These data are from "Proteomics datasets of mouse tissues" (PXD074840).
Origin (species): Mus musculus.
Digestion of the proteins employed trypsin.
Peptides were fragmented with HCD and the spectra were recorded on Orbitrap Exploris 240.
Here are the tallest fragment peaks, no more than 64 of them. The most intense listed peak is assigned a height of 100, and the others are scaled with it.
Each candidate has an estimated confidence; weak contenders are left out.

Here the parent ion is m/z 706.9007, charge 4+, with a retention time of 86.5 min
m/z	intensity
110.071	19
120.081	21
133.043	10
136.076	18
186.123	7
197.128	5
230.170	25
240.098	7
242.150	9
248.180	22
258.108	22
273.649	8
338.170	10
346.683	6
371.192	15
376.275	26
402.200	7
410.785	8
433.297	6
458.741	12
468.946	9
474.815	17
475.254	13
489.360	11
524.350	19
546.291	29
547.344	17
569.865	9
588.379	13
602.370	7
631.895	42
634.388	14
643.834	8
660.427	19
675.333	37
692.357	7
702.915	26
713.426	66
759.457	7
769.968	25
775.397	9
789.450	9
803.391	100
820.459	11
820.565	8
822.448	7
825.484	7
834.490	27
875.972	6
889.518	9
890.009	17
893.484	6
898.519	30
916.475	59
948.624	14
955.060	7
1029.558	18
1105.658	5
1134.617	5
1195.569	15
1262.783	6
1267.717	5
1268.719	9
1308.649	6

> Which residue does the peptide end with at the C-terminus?
Residue: lysine (K).

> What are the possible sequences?
(tmt)-NMAEQIIQEIYSQVQSK(tmt)K(tmt)
Match probability: 99%

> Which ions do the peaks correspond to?
imm. Y at 136.076, intact tag at 230.170, internal-EQ-18 at 240.098, internal-QI at 242.150, internal-EQ at 258.108, internal-EQI at 371.192, y1 at 376.275, y3^2 at 410.785, y4^2 at 474.815, b2 at 475.254, y5^2 at 524.350, b3 at 546.291, y6^2 at 588.379, y7^2 at 631.895, b4 at 675.333, y8^2 at 713.426, y9^2 at 769.968, a5 at 775.397, b5 at 803.391, y3 at 820.565, y10-18^2 at 825.484, y10^2 at 834.490, y11-18^2 at 889.518, y11-17^2 at 890.009, y11^2 at 898.519, b6 at 916.475, y4 at 948.624, y12^2 at 955.060, b7 at 1029.558, y7 at 1262.783

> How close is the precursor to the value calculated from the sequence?
Calculated m/z 706.9016 implies an error of -1.3 ppm.

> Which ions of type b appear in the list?
b2, b3, b4, b5, b6 and b7.